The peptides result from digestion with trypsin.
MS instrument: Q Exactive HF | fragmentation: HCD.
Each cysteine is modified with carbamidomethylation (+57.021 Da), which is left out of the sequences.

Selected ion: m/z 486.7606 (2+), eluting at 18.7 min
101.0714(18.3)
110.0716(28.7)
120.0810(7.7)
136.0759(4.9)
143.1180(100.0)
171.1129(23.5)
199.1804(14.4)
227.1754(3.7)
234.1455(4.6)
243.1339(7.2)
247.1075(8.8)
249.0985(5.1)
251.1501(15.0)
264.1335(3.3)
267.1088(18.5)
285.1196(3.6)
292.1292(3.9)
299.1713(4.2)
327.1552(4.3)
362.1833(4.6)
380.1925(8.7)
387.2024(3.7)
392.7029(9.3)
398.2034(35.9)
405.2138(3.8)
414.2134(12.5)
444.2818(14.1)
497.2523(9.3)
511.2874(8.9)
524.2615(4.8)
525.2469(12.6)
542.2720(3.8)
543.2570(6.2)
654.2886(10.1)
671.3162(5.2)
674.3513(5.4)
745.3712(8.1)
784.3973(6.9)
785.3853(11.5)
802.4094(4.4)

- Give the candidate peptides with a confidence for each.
  - AVQYLHEI (near certain)

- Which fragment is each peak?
  immonium Q 101.0714
immonium H 110.0716
immonium Y 136.0759
a2+ 143.1180
b2+ 171.1129
y2-H2O+ 243.1339
int. HE-H2O 249.0985
int. LH 251.1501
int. QY-CO 264.1335
int. HE 267.1088
int. QY 292.1292
b3+ 299.1713
y3-H2O+ 380.1925
y6-H2O++ 392.7029
y3+ 398.2034
int. QYL 405.2138
int. YLH 414.2134
y4+ 511.2874
int. QYLH 542.2720
int. YLHE 543.2570
y5+ 674.3513
y6-H2O+ 784.3973
y6-NH3+ 785.3853
y6+ 802.4094

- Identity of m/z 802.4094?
  m/z 802.4094 is assigned as y6+, that is, the last 6 residues (QYLHEI), charge 1+.